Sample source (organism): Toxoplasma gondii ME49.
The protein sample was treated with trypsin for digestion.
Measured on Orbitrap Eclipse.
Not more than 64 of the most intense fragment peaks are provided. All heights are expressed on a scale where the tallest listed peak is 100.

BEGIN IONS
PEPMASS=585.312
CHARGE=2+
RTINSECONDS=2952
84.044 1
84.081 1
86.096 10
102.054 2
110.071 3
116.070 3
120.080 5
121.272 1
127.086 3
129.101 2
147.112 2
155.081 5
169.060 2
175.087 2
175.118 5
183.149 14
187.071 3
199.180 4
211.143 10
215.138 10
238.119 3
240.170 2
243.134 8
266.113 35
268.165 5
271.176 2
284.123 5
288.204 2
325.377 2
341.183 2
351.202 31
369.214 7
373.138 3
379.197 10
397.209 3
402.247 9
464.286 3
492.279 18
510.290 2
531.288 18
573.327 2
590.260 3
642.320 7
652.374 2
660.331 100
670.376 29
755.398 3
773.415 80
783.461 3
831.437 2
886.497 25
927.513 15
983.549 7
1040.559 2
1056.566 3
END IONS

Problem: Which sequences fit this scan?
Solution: EGPLIEENIR [very strong, 99%]

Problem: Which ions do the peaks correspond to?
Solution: 660.331 -> y5, 773.415 -> y6, 266.113 -> b3-H2O, 886.497 -> y7, 492.279 -> y8 2+, 531.288 -> y4, 183.149 -> int. PL-CO, 86.096 -> imm(L/I), 211.143 -> int. PL, 379.197 -> b4-H2O, 402.247 -> y3, 369.214 -> a4, 642.320 -> y5-H2O, 983.549 -> y8, 284.123 -> b3, 155.081 -> int. GP, 268.165 -> int. GPL, 175.118 -> y1, 755.398 -> y6-H2O, 187.071 -> b2, 397.209 -> b4, 127.086 -> int. GP-CO, 373.138 -> int. EEN, 510.290 -> b5, 288.204 -> y2, 271.176 -> y2-NH3, 102.054 -> a1, 169.060 -> b2-H2O, 84.044 -> imm(E-H2O)
Probable co-eluting peptide: LEGSLPPSLEK (2+, m/z 585.32): 147.112 -> y1, 243.134 -> b2, 573.327 -> y5, 670.376 -> y6, 783.461 -> y7, 927.513 -> y9